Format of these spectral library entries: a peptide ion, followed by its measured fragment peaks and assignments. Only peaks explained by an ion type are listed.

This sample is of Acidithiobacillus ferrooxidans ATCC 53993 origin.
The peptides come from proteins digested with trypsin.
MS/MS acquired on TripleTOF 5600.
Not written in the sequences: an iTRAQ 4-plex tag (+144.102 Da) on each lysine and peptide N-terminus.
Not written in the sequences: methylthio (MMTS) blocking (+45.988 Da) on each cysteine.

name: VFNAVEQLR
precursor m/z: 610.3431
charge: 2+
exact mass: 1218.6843
120.0831 : 38 immonium F
145.1093 : 280 cleaved tag
158.0932 : 38 y1-NH3
175.1192 : 100 y1
216.1834 : 117 a1
244.1746 : 137 b1
258.1052 : 50 EQ internal
262.1176 : 94 FN internal
271.1760 : 94 y2-NH3
288.1980 : 44 y2
333.1539 : 117 FNA internal
357.1739 : 50 VEQ internal
391.2492 : 33 b2
399.2350 : 55 y3-NH3
416.2608 : 117 y3
477.2953 : 53 a3
505.2841 : 150 b3
528.2734 : 37 y4-NH3
545.2998 : 98 y4
548.3270 : 47 a4
576.3261 : 225 b4
644.3665 : 117 y5
675.3949 : 57 b5
715.4052 : 185 y6
804.4265 : 58 b6
812.4167 : 93 y7-NH3
829.4492 : 291 y7
932.5008 : 62 b7
959.4990 : 65 y8-NH3
976.5123 : 999 y8
1219.6796 : 458 precursor
Posterior probability: 0.99

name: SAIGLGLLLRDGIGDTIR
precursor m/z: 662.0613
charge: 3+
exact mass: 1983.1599
145.1102 : 305 cleaved tag
175.1176 : 335 y1
232.1449 : 354 b1
303.1789 : 440 b2
388.2639 : 277 a3
389.2518 : 943 y3
416.2633 : 320 b3
473.2844 : 477 b4
561.2914 : 183 y5
643.3912 : 487 b6
731.4126 : 999 y7
756.4451 : 254 y14²⁺
840.4597 : 372 b16-NH3²⁺
846.4389 : 318 y8
985.5080 : 243 y9-NH3
1098.6061 : 358 y10-NH3
1115.6372 : 218 y10
1211.6700 : 251 y11-NH3
1293.7853 : 199 b12-NH3
1381.7861 : 213 y13-NH3
1551.8923 : 204 y15-NH3
1568.9072 : 404 y15
1595.9227 : 303 b15
1681.9792 : 260 y16
Posterior probability: 0.99

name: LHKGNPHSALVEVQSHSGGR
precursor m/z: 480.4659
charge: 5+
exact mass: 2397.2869
110.0731 : 603 immonium H
145.1110 : 185 cleaved tag
158.0934 : 86 y1-NH3
175.1200 : 97 y1
225.1003 : 205 HS internal
258.1920 : 69 b1
289.1624 : 154 y3
356.1576 : 65 y7-NH3²⁺
359.1705 : 77 y4-NH3
376.1971 : 547 y4
387.2254 : 74 b8³⁺
444.2675 : 212 KGN internal
496.2319 : 102 y5-NH3
513.2523 : 213 y5
541.3235 : 71 KGNP internal
581.3267 : 312 HKGN internal
583.2659 : 99 y6-NH3
600.2838 : 411 y6
711.3236 : 167 y7-NH3
728.3488 : 274 y7
810.5206 : 157 a5
827.4070 : 219 y8
838.5109 : 999 b5
935.5611 : 179 b6
956.4490 : 245 y9
1044.6355 : 287 a7
1055.5161 : 105 y10
1072.6316 : 81 b7
1141.6417 : 156 b8-H2O
1159.6704 : 97 b8
1212.6666 : 105 b9-H2O
1230.6833 : 145 b9
1343.7780 : 73 b10
Posterior probability: 0.99

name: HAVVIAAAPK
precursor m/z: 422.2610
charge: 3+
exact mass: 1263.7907
110.0719 : 115 immonium H
145.1105 : 291 cleaved tag
282.1655 : 81 b1
291.2181 : 711 y1
301.1884 : 120 y5²⁺
353.2058 : 398 b2
388.2701 : 999 y2
424.2732 : 146 a3
452.2746 : 722 b3
459.3123 : 144 y3
523.3456 : 128 a4
530.3381 : 85 y4
551.3393 : 672 b4
664.4219 : 297 b5
735.4733 : 52 b6
Posterior probability: 0.90